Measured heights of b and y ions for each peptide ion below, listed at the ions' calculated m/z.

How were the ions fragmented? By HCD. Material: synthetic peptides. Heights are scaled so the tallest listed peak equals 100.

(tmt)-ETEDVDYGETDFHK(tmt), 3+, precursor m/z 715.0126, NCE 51
257.171	20	y2^2
330.705	1	y3^2
359.213	40	b1
376.276	71	y1
460.260	19	b2
513.335	19	y2
589.303	23	b3
660.403	4	y3
704.330	100	b4
803.398	7	b5
918.425	28	b6

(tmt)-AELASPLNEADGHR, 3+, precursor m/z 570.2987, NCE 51
175.119	33	y1
301.207	25	b1
312.178	4	y2
369.199	36	y3
430.250	100	b2
484.226	3	y4
543.334	61	b3
555.263	6	y5
614.371	37	b4
684.306	1	y6
701.403	12	b5
798.349	3	y7
911.433	1	y8

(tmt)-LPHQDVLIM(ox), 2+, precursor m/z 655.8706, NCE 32
166.053	15	y1
279.137	13	y2
343.254	5	b1
353.216	8	b4^2
392.221	3	y3
410.729	91	b5^2
440.307	1	b2
460.264	100	b6^2
516.806	42	b7^2
573.348	4	b8^2
577.366	10	b3
705.424	3	b4
820.451	13	b5
919.520	11	b6
1032.604	12	b7
1145.688	2	b8

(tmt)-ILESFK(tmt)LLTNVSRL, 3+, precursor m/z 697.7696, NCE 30
343.254	57	b1
456.338	29	b2
585.381	43	b3
588.873	71	b6^2
636.914	14	y9^2
645.415	100	b7^2
689.394	43	y6
701.957	86	b8^2
710.448	14	y10^2
752.481	29	b9^2
753.964	71	y11^2
802.478	43	y7
809.503	43	b10^2
818.485	43	y12^2
859.037	29	b11^2
875.027	100	y13^2
902.553	14	b12^2
915.562	14	y8

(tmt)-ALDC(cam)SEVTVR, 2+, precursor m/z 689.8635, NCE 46
175.119	100	y1
274.187	15	y2
301.207	59	b1
375.235	10	y3
414.291	33	b2
474.303	22	y4
529.318	75	b3
603.346	3	y5
689.349	26	b4
776.381	24	b5
850.409	23	y7
905.424	30	b6
965.436	3	y8
1004.492	3	b7
1078.520	3	y9

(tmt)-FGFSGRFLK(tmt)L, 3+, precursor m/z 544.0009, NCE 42
132.102	7	y1
377.239	27	b1
434.260	47	b2
441.245	38	b6^2
453.310	4	y5^2
481.821	5	y6^2
489.360	100	y2
514.779	5	b7^2
525.337	8	y7^2
571.321	4	b8^2
581.328	52	b3
598.871	6	y8^2
602.444	49	y3
627.382	26	y9^2
668.361	27	b4
725.382	26	b5
749.512	45	y4
1141.636	5	b8
1253.757	6	y9

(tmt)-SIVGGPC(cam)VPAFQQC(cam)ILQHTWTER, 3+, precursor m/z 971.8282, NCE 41
175.119	19	y1
304.162	4	y2
317.202	24	b1
405.209	4	y3
430.286	44	b2
529.355	48	b3
586.376	39	b4
591.289	14	y4
643.398	100	b5
672.330	1	y10^2
692.336	16	y5
740.450	1	b6
829.395	17	y6
900.481	46	b7
957.454	13	y7
999.549	25	b8
1070.538	13	y8
1167.639	6	b10
1183.622	5	y9
1314.708	2	b11
1343.652	6	y10
1471.711	3	y11
1599.770	2	y12
1914.928	2	y15

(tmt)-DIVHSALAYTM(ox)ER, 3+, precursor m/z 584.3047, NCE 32
175.119	11	y1
304.162	2	y2
345.197	8	b1
347.708	86	b4^2
358.158	1	y5^2
391.224	92	b5^2
426.742	89	b6^2
451.197	4	y3
458.281	23	b2
483.285	48	b7^2
518.803	29	b8^2
552.245	16	y4
557.350	100	b3
597.782	6	y10^2
600.335	3	b9^2
650.859	2	b10^2
694.409	11	b4
715.308	40	y5
724.376	2	b11^2
781.441	2	b5
786.345	64	y6
788.898	1	b12^2
852.478	3	b6
899.429	35	y7
965.562	2	b7
970.466	22	y8
1036.599	1	b8
1057.498	28	y9

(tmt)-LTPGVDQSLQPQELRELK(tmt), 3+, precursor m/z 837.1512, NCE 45
343.254	100	b1
376.276	56	y1
444.302	67	b2
489.360	20	y2
598.376	29	b4
618.402	17	y3
621.374	10	y8^2
685.404	2	y9^2
697.445	17	b5
774.503	3	y4
785.462	2	y11^2
812.472	26	b6
849.491	8	y12^2
887.588	12	y5
940.530	7	b7
1016.630	3	y6
1027.562	10	b8
1033.576	4	y16^2
1067.589	4	b17^2
1140.646	4	b9
1144.689	2	y7
1241.741	33	y8
1268.705	2	b10
1369.800	4	y9
1482.884	4	y10
1569.916	3	y11
1697.975	3	y12

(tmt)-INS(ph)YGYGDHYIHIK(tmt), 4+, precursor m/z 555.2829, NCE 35
245.184	3	y2^2
313.713	15	y3^2
343.254	24	b1
347.213	7	y6^3
370.255	4	y4^2
376.276	100	y1
385.556	2	y7^3
404.563	11	y8^3
451.787	9	y5^2
457.297	30	b2
458.917	21	y9^3
477.924	12	y10^3
489.360	61	y2
520.316	33	y6^2
577.830	9	y7^2
606.340	55	y8^2
626.419	46	y3
687.872	24	y9^2
716.383	45	y10^2
739.503	21	y4
844.380	8	b5
902.566	9	y5